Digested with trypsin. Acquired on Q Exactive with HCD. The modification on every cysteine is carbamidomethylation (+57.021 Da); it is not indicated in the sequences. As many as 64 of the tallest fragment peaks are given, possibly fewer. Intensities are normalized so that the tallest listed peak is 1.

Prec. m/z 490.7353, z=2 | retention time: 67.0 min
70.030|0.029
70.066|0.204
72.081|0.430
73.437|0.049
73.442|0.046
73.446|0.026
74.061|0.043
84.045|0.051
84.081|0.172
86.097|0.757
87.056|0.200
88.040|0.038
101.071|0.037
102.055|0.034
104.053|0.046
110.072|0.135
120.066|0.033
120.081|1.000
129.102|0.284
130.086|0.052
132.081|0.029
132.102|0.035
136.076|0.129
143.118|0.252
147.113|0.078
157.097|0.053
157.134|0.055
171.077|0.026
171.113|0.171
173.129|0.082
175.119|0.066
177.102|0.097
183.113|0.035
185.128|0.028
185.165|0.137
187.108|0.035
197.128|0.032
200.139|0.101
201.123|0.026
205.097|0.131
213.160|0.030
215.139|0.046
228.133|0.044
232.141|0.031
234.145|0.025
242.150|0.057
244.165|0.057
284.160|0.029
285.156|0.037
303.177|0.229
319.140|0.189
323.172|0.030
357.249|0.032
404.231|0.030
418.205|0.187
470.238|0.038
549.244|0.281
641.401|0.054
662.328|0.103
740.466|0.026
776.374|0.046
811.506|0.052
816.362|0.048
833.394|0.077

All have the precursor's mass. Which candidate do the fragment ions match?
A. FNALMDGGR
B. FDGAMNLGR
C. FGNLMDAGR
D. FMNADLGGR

C, that is, FGNLMDAGR.

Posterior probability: 99%
Peak annotations: 120.081 = immonium F, 86.097 = immonium L/I, 549.244 = y5+, 303.177 = y3+, 87.056 = immonium N, 319.140 = b3+, 418.205 = y4+, 205.097 = b2+, 662.328 = y6+, 200.139 = internal NL-CO, 177.102 = a2+, 833.394 = y8+, 175.119 = y1+, 816.362 = y8-NH3+, 104.053 = immonium M, 776.374 = y7+, 228.133 = internal NL, 88.040 = immonium D, 285.156 = internal GNL, 232.141 = y2+